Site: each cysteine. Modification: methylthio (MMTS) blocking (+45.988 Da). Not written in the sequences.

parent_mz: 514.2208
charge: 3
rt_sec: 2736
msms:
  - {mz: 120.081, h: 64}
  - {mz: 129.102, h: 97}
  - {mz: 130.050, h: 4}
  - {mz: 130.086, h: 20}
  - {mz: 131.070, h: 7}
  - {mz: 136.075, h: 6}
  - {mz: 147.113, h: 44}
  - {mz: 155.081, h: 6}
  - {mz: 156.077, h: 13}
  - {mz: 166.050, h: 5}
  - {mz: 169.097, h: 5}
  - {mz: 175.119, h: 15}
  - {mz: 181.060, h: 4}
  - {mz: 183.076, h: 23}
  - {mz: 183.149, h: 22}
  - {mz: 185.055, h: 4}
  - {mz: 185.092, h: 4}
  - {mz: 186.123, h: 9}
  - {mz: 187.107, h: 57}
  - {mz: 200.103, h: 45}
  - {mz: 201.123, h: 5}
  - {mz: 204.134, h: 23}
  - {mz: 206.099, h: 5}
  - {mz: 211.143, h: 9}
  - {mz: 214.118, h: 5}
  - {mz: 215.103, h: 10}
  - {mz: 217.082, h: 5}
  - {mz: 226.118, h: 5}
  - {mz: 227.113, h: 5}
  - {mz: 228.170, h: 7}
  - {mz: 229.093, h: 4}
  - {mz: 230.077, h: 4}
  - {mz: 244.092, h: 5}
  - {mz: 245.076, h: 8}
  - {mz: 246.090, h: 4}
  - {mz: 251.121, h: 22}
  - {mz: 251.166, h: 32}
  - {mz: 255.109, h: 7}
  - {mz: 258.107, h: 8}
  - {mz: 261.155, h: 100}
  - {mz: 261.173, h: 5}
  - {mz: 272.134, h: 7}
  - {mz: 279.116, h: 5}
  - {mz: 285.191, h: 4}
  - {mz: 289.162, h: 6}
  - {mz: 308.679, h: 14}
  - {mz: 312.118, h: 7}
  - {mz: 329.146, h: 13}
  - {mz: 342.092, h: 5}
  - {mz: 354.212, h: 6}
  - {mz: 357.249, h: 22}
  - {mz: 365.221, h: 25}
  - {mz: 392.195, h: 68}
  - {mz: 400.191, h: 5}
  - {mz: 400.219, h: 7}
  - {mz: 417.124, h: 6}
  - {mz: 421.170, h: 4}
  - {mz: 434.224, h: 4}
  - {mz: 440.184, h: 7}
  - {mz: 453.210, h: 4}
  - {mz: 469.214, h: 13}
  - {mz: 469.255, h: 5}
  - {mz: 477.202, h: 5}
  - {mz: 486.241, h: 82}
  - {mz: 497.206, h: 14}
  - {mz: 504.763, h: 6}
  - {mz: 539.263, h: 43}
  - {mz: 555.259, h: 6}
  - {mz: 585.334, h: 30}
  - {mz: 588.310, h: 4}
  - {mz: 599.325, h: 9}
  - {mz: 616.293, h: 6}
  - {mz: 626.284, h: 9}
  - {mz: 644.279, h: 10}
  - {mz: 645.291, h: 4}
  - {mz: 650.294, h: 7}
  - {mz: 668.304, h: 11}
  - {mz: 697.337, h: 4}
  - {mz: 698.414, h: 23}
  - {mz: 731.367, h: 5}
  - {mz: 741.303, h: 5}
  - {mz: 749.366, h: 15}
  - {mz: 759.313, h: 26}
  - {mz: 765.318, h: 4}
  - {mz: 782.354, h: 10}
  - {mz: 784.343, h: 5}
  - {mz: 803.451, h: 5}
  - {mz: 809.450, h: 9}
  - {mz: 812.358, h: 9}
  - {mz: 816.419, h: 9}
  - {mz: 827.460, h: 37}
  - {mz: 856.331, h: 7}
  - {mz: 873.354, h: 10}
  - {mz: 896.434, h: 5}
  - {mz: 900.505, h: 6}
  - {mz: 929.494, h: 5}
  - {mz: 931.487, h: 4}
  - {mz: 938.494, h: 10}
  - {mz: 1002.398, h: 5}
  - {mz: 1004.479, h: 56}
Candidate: KVGDDEDNEFMGGK
Est. probability: 0.99
Competing matches: none
Mods: none; Theoretical neutral mass: 1539.6511 Da; Error: -6.8 ppm; Explained intensity: 44%; Bond coverage: 10 of 13; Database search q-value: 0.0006; From protein: RRM domain-containing protein (AXG93_203s1170, A0A176VK52); Location: 356-369; Protein's organism: Marchantia polymorpha; Measured neutral mass: 1539.641 Da; Order taken from the database: K1-V2, D5-D7
Assignments: F immonium at 120.081; y1-H2O at 129.102; y1-NH3 at 130.086; y1 at 147.113; y2-H2O at 186.123; y2-NH3 at 187.107; y2 at 204.134; b2-NH3 at 211.143; b2 at 228.170; int MGG at 246.090; y3 at 261.155; b3 at 285.191; y4 at 392.195; b4 at 400.219; int GDDE at 417.124; y8-H2O(2+) at 440.184; y5 at 539.263; y6-H2O at 650.294; y6 at 668.304; b7-H2O at 741.303; b7 at 759.313; y7-NH3 at 765.318; y7 at 782.354; b8-NH3 at 856.331; b8 at 873.354; b9 at 1002.398

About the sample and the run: The origin of the sample is Marchantia polymorpha. enzyme=trypsin. The instrument in this experiment was Orbitrap Exploris 480; ions were fragmented by HCD.